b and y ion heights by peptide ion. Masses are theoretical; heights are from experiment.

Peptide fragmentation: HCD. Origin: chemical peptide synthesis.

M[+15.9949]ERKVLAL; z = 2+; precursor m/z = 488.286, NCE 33
844.4709 (300) [b7+]
828.5302 (20) [y7+]
773.4338 (790) [b6+]
699.4875 (100) [y6+]
660.3497 (840) [b5+]
561.2814 (380) [b4+]
543.3865 (30) [y5+]
433.1864 (80) [b3+]
422.7391 (540) [b7++]
414.7687 (30) [y7++]
387.2206 (670) [b6++]
350.2474 (80) [y6++]
330.6785 (290) [b5++]
316.2231 (70) [y3+]
281.1443 (30) [b4++]
277.0853 (40) [b2+]
203.1390 (1000) [y2+]
132.1019 (690) [y1+]

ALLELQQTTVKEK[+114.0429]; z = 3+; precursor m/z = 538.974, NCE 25
947.5156 (140) [y7+]
819.4570 (360) [y6+]
796.4564 (190) [b7+]
718.4094 (380) [y5+]
715.8961 (1000) [y11++]
659.3541 (380) [y10++]
617.3617 (280) [y4+]
594.8328 (380) [y9++]
540.3392 (70) [b5+]
538.2908 (630) [y8++]
518.2933 (190) [y3+]
427.2551 (150) [b4+]
390.1983 (80) [y2+]
298.2125 (170) [b3+]
261.1557 (120) [y1+]
185.1284 (660) [b2+]

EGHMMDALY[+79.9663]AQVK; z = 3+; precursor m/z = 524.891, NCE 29
885.3593 (70) [b8+]
872.4277 (40) [y7+]
801.3906 (220) [y6+]
772.2753 (490) [b7+]
701.2382 (170) [b6+]
688.3066 (1000) [y5+]
586.2112 (60) [b5+]
455.1707 (60) [b4+]
445.2769 (250) [y4+]
436.7175 (20) [y7++]
401.1989 (190) [y6++]
386.6413 (20) [b7++]
374.2398 (50) [y3+]
351.1227 (20) [b6++]
324.1302 (70) [b3+]
246.1812 (80) [y2+]
187.0713 (10) [b2+]
147.1128 (80) [y1+]